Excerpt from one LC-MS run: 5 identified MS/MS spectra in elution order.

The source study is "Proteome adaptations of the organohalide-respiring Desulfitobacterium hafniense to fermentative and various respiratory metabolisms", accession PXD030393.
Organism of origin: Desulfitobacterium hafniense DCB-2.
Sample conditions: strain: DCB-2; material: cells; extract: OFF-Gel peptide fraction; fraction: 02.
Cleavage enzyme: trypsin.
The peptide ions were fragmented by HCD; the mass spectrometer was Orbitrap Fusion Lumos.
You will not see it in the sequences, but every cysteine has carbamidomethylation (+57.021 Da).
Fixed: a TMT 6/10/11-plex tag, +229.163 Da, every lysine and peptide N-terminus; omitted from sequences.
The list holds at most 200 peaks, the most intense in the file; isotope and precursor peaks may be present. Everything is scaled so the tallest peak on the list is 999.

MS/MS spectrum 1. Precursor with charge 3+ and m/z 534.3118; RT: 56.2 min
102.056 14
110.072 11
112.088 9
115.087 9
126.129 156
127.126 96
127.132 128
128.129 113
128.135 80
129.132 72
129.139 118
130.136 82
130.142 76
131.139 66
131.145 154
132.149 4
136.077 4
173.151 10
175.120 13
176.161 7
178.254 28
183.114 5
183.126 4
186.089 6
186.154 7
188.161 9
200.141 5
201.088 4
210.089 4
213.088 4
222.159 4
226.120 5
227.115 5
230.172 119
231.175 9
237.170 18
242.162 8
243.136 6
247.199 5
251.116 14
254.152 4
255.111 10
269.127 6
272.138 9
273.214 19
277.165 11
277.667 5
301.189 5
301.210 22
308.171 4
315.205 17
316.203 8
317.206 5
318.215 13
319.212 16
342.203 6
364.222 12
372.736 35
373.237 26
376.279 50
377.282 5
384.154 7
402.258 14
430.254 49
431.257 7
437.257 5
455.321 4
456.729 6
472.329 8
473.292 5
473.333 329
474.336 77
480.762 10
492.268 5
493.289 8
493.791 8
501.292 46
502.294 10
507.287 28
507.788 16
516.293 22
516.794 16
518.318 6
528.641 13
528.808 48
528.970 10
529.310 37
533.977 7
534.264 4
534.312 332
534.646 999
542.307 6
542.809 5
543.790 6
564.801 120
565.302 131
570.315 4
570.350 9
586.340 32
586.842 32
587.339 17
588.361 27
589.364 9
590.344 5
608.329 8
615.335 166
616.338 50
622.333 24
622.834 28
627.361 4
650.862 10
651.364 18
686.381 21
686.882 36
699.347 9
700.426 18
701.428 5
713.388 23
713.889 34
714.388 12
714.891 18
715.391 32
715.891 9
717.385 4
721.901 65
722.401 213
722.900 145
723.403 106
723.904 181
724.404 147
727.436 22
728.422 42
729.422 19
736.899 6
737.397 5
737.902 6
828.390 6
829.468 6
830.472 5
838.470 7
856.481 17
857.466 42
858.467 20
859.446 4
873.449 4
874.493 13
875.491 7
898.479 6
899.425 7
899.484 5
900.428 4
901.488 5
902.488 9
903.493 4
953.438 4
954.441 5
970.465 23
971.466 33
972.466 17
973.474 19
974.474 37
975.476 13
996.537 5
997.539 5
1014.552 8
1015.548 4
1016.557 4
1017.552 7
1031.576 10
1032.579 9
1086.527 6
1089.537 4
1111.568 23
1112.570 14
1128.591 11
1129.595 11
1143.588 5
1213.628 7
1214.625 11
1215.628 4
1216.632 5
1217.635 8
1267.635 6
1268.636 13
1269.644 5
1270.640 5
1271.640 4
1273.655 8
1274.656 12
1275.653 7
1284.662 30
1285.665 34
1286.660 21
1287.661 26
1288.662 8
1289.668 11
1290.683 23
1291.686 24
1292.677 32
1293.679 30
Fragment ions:
102.06 → Imm-E
112.09 → Imm-R-17
126.13 → reporter ion
127.13 → reporter ion
127.13 → reporter ion
128.13 → reporter ion
128.14 → reporter ion
129.13 → reporter ion
129.14 → reporter ion
130.14 → reporter ion
130.14 → reporter ion
131.14 → reporter ion
131.15 → reporter ion
132.15 → reporter ion M+1
230.17 → intact tag
231.18 → intact tag M+1
237.17 → y2^2
273.21 → a1
301.21 → b1
364.22 → y4-17^2
372.74 → y4^2
373.24 → y4^2 M+1
376.28 → y1
377.28 → y1 M+1
402.26 → a2
430.25 → b2
431.26 → b2 M+1
437.26 → y5^2
455.32 → y2-18
473.29 → a3
473.33 → y2
474.34 → y2 M+1
501.29 → b3
502.29 → b3 M+1
507.29 → b7^2
507.79 → b7^2 M+1
528.64 → prec-17^3
534.31 → prec^3
542.31 → y7-17^2
542.81 → y7-17^2 M+1
564.80 → b8^2
565.30 → b8^2 M+1
570.35 → y3-18
586.34 → y8^2
586.84 → y8^2 M+1
587.34 → a4
588.36 → y3
589.36 → y3 M+1
615.34 → b4
616.34 → b4 M+1
650.86 → y9^2
700.43 → a5
701.43 → a5 M+1
727.44 → y4-17
728.42 → b5
729.42 → b5 M+1
829.47 → a6
830.47 → a6 M+1
856.48 → y5-17
857.47 → b6
858.47 → b6 M+1
996.54 → b7-17
997.54 → b7-17 M+1
1111.57 → b8-17
1112.57 → b8-17 M+1
1128.59 → b8
1129.60 → b8 M+1
Top candidate: AEANIERDPK
Reliability: secure

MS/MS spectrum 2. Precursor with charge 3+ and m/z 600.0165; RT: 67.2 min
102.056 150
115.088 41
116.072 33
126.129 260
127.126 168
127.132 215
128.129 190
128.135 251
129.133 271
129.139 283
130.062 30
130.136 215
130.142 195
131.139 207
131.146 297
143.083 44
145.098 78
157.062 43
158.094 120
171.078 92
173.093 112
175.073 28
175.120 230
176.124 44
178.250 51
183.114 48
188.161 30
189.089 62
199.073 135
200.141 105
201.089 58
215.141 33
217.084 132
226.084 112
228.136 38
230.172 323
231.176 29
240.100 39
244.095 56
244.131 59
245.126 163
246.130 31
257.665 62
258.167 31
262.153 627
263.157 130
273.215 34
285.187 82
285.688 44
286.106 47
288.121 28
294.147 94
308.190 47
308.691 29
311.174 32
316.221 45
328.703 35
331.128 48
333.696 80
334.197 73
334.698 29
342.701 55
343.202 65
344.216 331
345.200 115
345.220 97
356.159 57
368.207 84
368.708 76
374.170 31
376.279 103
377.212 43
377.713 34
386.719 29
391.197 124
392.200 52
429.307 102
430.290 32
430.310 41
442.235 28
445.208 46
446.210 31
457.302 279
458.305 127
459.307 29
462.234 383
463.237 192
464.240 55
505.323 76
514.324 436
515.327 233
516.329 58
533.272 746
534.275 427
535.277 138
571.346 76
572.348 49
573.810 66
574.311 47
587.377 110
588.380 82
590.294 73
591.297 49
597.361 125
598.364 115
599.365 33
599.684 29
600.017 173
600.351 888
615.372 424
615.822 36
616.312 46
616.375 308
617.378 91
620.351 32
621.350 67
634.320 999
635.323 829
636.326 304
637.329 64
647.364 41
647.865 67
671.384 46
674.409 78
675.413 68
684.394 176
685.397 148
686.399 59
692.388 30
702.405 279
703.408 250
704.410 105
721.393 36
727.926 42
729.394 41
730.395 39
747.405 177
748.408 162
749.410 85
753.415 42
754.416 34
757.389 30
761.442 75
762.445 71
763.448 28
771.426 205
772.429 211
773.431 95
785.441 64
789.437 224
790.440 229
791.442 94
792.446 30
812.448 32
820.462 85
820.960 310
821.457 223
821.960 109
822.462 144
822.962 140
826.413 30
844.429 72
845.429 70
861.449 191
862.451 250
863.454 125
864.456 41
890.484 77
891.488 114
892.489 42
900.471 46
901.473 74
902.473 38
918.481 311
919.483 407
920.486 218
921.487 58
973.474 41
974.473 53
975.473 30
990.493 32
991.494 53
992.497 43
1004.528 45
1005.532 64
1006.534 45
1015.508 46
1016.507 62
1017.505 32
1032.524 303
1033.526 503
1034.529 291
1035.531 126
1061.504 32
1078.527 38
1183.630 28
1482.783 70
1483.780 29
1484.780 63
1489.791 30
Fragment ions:
102.06 → Imm-E
126.13 → reporter ion
127.13 → reporter ion
127.13 → reporter ion
128.13 → reporter ion
128.14 → reporter ion
129.13 → reporter ion
129.14 → reporter ion
130.14 → reporter ion
130.14 → reporter ion
131.14 → reporter ion
131.15 → reporter ion
230.17 → intact tag
231.18 → intact tag M+1
345.20 → b1
376.28 → y1
430.29 → a2
505.32 → y2
600.02 → prec^3
620.35 → y3
621.35 → b3
647.36 → b7^2
692.39 → b4
Top candidate: DIYAEKDEK
Reliability: probable

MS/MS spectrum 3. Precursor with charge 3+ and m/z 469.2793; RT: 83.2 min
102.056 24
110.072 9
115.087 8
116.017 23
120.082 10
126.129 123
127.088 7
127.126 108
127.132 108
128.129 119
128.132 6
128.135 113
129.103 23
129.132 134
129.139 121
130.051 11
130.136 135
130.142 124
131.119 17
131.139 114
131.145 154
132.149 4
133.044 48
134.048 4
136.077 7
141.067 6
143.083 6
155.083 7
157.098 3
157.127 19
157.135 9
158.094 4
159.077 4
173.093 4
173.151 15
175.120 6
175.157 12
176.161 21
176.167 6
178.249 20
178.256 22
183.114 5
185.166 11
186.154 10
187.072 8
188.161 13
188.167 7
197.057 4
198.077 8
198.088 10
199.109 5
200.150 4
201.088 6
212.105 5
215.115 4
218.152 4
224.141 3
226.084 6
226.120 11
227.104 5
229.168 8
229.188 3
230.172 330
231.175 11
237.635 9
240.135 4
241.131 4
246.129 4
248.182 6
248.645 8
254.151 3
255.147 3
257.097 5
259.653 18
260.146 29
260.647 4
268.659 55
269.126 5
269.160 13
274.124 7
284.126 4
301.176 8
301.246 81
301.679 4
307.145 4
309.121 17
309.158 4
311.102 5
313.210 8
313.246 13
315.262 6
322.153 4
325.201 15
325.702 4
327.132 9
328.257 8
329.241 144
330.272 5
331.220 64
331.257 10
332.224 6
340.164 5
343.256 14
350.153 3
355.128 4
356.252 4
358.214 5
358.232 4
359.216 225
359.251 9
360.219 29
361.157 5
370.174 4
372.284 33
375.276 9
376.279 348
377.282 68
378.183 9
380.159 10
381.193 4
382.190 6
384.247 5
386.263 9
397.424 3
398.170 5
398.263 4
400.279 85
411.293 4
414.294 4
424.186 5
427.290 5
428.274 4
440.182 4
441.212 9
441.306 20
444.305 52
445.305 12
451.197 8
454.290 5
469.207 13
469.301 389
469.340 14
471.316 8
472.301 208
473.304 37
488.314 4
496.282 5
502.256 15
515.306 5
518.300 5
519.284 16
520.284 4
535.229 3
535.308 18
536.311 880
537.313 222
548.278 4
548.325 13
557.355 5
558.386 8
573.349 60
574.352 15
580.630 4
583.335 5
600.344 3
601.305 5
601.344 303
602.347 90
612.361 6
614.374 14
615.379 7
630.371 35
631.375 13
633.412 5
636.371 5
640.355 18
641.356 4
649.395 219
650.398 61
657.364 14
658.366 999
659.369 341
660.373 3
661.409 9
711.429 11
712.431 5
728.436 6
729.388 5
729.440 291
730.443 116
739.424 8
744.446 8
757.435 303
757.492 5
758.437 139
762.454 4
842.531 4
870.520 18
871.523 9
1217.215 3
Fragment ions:
102.06 → Imm-E
126.13 → reporter ion
127.13 → reporter ion
127.13 → reporter ion
128.13 → reporter ion
128.13 → reporter ion
128.14 → reporter ion
129.10 → GV-28 internal
129.13 → reporter ion
129.14 → reporter ion
130.14 → reporter ion
130.14 → reporter ion
131.14 → reporter ion
131.15 → reporter ion
132.15 → reporter ion M+1
133.04 → Imm-C(cam)
134.05 → Imm-C(cam) M+1
157.10 → GV internal
159.08 → EG-28 internal
187.07 → EG internal
230.17 → intact tag
231.18 → intact tag M+1
246.13 → IC-28 internal
260.15 → y2-17^2
260.65 → y2-17^2 M+1
268.66 → y2^2
269.16 → y2^2 M+1
274.12 → IC internal
325.20 → y3^2
325.70 → y3^2 M+1
331.22 → a1
332.22 → a1 M+1
359.22 → b1
359.25 → y1-17
360.22 → b1 M+1
376.28 → y1
377.28 → y1 M+1
444.31 → a2
445.31 → a2 M+1
454.29 → b2-18
472.30 → b2
473.30 → b2 M+1
515.31 → y7-18^2
518.30 → y2-18
519.28 → y2-17
520.28 → y2-17 M+1
536.31 → y2
537.31 → y2 M+1
573.35 → a3
574.35 → a3 M+1
583.34 → b3-18
601.34 → b3
602.35 → b3 M+1
630.37 → a4
631.38 → a4 M+1
640.36 → b4-18
641.36 → b4-18 M+1
649.40 → y3
650.40 → y3 M+1
658.37 → b4
659.37 → b4 M+1
660.37 → b4 M+2
729.44 → a5
730.44 → a5 M+1
739.42 → b5-18
757.44 → b5
758.44 → b5 M+1
842.53 → a6
870.52 → b6
871.52 → b6 M+1
Top candidate: ELEGVICK
Reliability: secure

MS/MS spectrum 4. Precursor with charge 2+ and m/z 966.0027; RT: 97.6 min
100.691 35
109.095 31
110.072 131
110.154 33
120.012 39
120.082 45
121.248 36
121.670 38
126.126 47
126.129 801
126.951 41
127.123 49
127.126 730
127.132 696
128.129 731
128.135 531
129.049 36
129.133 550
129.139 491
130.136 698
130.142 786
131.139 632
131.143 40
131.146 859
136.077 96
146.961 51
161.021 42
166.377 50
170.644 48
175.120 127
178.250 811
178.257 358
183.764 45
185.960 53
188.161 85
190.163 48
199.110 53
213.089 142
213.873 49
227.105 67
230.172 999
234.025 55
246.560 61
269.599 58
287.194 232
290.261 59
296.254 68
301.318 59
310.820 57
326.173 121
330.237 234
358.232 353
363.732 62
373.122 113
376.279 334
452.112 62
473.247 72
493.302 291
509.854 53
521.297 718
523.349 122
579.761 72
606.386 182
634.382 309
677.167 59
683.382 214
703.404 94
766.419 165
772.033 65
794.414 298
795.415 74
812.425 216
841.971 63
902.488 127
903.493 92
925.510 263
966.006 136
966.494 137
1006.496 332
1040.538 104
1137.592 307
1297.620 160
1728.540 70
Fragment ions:
120.08 → Imm-F
126.13 → reporter ion
126.13 → reporter ion
127.12 → reporter ion
127.13 → reporter ion
127.13 → reporter ion
128.13 → reporter ion
128.14 → reporter ion
129.13 → reporter ion
129.14 → reporter ion
130.14 → reporter ion
130.14 → reporter ion
131.14 → reporter ion
131.14 → reporter ion
131.15 → reporter ion
136.08 → Imm-Y
213.09 → PD internal
230.17 → intact tag
287.19 → b1
326.17 → PDI internal
330.24 → a2
358.23 → b2
373.12 → CPD internal
376.28 → y1
493.30 → a3
521.30 → b3
523.35 → y2
606.39 → a4
634.38 → b4
683.38 → y3
766.42 → a5
794.41 → b5
795.42 → b5 M+1
812.43 → y4
925.51 → y5
966.01 → prec^2
1006.50 → b7
1040.54 → y6
1137.59 → y7
1297.62 → y8
Top candidate: GAYICPDIECFK
Reliability: secure

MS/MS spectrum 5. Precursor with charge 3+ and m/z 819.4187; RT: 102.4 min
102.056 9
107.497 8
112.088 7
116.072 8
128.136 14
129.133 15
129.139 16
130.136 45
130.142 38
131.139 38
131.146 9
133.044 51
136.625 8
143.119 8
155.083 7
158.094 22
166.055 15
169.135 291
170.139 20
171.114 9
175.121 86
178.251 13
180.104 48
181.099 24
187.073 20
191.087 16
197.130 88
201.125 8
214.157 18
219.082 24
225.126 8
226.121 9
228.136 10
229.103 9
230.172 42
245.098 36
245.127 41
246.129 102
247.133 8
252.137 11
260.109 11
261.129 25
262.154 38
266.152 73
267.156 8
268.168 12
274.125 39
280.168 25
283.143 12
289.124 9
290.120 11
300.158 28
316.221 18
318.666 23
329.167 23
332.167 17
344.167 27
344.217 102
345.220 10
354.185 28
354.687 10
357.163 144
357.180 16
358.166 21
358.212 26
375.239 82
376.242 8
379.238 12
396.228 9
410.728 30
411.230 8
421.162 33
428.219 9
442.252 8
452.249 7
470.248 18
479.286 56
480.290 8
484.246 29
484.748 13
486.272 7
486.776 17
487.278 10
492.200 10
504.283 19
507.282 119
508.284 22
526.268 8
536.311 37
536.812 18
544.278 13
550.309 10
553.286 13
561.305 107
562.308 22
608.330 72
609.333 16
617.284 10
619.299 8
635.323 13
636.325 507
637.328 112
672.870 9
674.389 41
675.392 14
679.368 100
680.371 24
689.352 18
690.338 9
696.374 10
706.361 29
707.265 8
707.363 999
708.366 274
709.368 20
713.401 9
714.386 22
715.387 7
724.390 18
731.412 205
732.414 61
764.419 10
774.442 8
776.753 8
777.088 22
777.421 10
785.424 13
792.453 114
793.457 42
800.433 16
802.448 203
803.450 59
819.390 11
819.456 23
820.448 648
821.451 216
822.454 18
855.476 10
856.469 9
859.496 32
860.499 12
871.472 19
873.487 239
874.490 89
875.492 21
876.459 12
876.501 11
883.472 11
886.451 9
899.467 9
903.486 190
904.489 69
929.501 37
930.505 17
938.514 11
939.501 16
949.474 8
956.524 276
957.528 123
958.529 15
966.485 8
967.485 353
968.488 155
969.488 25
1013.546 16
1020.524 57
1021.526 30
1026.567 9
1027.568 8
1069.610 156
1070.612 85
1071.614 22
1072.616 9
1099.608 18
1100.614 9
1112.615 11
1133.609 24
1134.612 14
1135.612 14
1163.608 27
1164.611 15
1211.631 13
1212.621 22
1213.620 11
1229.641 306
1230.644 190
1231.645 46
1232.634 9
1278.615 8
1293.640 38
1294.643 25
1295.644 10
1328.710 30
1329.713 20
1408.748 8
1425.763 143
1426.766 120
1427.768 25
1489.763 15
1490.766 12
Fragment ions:
102.06 → Imm-E
112.09 → Imm-R-17
128.14 → reporter ion
129.13 → reporter ion
129.14 → reporter ion
130.14 → reporter ion
130.14 → reporter ion
131.14 → reporter ion
131.15 → reporter ion
133.04 → Imm-C(cam)
143.12 → GL-28 internal
158.09 → y1-17
169.14 → PV-28 internal
170.14 → PV-28 internal M+1
171.11 → GL internal
175.12 → y1
187.07 → GE internal
191.09 → M[+15.9949]A-28 internal
197.13 → PV internal
201.13 → LS internal
219.08 → M[+15.9949]A internal
228.14 → GLG internal
230.17 → intact tag
245.10 → M[+15.9949]P internal
245.13 → y2-17
246.13 → CI-28 internal
247.13 → CI-28 internal M+1
260.11 → VC internal
261.13 → IM[+15.9949] internal
262.15 → y2
274.13 → CI internal
290.12 → M[+15.9949]AA internal
300.16 → LGE internal
316.22 → a1
332.17 → AIM[+15.9949] internal
344.17 → M[+15.9949]PV internal
344.22 → b1
345.22 → b1 M+1
357.16 → PVC internal
357.18 → GLGE internal
358.17 → PVC internal M+1
358.21 → y3-17
375.24 → y3
376.24 → y3 M+1
421.16 → CIM[+15.9949] internal
470.25 → PVCI internal
479.29 → a2
480.29 → a2 M+1
486.27 → y4-18
492.20 → CIM[+15.9949]A internal
504.28 → y4
507.28 → b2
508.28 → b2 M+1
544.28 → y5-17
561.31 → y5
562.31 → y5 M+1
608.33 → a3
609.33 → a3 M+1
617.28 → PVCIM[+15.9949] internal
619.30 → b3-17
636.33 → b3
637.33 → b3 M+1
674.39 → y6
675.39 → y6 M+1
679.37 → a4
680.37 → a4 M+1
689.35 → b4-18
690.34 → b4-17
707.36 → b4
708.37 → b4 M+1
709.37 → b4 M+2
713.40 → y7-18
714.39 → y7-17
715.39 → y7-17 M+1
731.41 → y7
732.41 → y7 M+1
785.42 → y8-17
802.45 → y8
803.45 → y8 M+1
855.48 → y9-18
873.49 → y9
874.49 → y9 M+1
875.49 → y9 M+2
876.50 → y9 M+3
903.49 → b6-64
904.49 → b6-64 M+1
949.47 → b6-18
956.52 → y10-64
957.53 → y10-64 M+1
958.53 → y10-64 M+2
966.49 → y18-18^2
967.49 → b6
968.49 → b6 M+1
969.49 → b6 M+2
1020.52 → y10
1021.53 → y10 M+1
1069.61 → y11-64
1070.61 → y11-64 M+1
1071.61 → y11-64 M+2
1072.62 → y11-64 M+3
1099.61 → b8-64
1100.61 → b8-64 M+1
1133.61 → y11
1134.61 → y11 M+1
1135.61 → a8
1163.61 → b8
1164.61 → b8 M+1
1229.64 → y12-64
1230.64 → y12-64 M+1
1231.65 → y12-64 M+2
1293.64 → y12
1294.64 → y12 M+1
1295.64 → y12 M+2
1328.71 → y13-64
1329.71 → y13-64 M+1
1425.76 → y14-64
1426.77 → y14-64 M+1
1427.77 → y14-64 M+2
1489.76 → y14
1490.77 → y14 M+1
Top candidate: NYEAIM[+15.9949]PVCIM[+15.9949]AAGLGELSR
Reliability: secure